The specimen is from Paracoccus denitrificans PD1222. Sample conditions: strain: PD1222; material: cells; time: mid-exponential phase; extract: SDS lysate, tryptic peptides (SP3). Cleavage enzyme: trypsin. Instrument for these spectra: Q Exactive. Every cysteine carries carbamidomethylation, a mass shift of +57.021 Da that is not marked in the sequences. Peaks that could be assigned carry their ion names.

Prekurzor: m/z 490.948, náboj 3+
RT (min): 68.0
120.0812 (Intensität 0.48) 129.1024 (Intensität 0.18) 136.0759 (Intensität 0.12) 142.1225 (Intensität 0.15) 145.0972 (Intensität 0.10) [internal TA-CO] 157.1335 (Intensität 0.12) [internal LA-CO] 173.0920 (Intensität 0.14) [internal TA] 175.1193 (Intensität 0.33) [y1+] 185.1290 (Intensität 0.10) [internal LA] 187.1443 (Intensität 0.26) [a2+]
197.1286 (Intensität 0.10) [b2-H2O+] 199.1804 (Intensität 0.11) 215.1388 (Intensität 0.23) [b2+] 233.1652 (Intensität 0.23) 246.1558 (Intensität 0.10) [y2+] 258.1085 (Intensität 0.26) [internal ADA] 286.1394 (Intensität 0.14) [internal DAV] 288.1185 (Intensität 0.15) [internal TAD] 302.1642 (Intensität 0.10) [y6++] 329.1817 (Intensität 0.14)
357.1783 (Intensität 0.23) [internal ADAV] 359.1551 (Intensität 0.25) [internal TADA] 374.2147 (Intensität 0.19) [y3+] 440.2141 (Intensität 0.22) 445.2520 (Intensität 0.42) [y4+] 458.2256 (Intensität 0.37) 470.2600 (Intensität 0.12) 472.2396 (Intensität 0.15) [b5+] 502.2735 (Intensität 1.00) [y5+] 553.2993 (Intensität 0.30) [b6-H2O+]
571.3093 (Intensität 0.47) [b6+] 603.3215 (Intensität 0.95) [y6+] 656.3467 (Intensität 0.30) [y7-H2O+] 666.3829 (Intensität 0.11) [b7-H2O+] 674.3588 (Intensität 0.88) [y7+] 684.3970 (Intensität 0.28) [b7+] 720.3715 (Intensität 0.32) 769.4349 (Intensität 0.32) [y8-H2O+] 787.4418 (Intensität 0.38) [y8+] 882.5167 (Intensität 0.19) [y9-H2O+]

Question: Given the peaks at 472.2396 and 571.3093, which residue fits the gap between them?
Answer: Between the peaks lies a gap of 99.0697, matching valine (V), for which the residue mass is 99.0684.

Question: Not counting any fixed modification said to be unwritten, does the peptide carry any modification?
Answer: No reportable modification.

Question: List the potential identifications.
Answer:
1. ITADAVILATGAQAR: 0.99

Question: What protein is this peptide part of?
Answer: Thioredoxin reductase (Pden_2208, A1B456), residues 115 to 129.

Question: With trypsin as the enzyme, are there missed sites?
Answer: No missed sites.